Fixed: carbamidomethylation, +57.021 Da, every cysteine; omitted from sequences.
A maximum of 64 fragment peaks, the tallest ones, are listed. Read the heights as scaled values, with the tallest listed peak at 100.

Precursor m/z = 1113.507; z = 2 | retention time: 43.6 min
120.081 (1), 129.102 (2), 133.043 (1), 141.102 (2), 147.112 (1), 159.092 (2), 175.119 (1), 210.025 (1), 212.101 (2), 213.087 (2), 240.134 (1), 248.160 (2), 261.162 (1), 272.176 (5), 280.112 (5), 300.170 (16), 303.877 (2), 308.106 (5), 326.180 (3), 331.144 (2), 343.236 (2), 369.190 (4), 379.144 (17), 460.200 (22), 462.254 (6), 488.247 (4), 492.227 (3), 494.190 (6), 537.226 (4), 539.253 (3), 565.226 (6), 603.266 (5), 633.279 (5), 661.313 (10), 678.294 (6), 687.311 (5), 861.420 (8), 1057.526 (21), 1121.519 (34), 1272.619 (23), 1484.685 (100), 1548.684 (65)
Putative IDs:
- IWCFAPDTNGPNM(ox)MIDVTK: tentative
- IWCFAPDTNGPNMM(ox)IDVTK: tentative
Localization is not certain.
Observed mass: 2224.999 Da
Peak annotations for the leading candidate:
immonium F	120.08
y1-H2O	129.10
immonium C(cam)	133.04
y1	147.11
immonium W	159.09
y2	248.16
a2	272.18
b2	300.17
internal CFA	379.14
b3	460.20
y4	462.25
b5	678.29
y10-CH4SO	1057.53
y10	1121.52
y12-CH4SO	1272.62
y14	1548.68

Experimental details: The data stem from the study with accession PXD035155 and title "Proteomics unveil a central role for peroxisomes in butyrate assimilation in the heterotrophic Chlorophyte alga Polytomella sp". The specimen is from Polytomella sp. SAG 198.80. Conditions of this sample: strain: SAG 198.80; material: cells; medium: HBP medium with butyrate (1 gC/L); time: exponential growth phase. Proteolysis was carried out with trypsin. The instrument in this experiment was Q Exactive HF.